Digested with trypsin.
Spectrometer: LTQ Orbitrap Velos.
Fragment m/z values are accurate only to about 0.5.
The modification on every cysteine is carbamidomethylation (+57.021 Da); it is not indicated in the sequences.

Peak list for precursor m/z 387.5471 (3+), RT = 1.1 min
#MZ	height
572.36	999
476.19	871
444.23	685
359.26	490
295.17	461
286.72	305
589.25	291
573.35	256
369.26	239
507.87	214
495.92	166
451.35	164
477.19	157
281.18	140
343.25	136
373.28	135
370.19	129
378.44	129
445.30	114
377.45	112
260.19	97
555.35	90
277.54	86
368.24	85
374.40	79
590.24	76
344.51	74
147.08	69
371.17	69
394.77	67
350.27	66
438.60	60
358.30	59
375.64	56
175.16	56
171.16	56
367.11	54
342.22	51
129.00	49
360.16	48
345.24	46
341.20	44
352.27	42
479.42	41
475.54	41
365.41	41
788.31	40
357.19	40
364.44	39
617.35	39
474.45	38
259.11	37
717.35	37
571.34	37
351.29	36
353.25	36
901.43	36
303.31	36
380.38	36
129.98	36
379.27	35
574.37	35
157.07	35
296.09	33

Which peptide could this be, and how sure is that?
M[+15.9949]GAEAIQALLK, confident

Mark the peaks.
y1 (147.08), y2 (260.19), y5^2+ (286.72), b6^2+ (295.17), y6^2+ (343.25), b7^2+ (359.26), y3 (373.28), b8^2+ (394.77), y4 (444.23), y4 isotope (445.30), b9^2+ (451.35), b5 (476.19), b5 isotope (477.19), y5-17 (555.35), y5 (572.36), y5 isotope (573.35), b6 (589.25), b6 isotope (590.24), b7 (717.35), b8 (788.31), b9 (901.43)

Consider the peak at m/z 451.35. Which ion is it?
That's b9^2+ at m/z 451.35, in other words the first 9 residues (MGAEAIQAL), charge 2+.

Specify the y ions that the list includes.
y1, y2, y3, y4, y5 and y6.

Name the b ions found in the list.
b5, b6, b7, b8 and b9.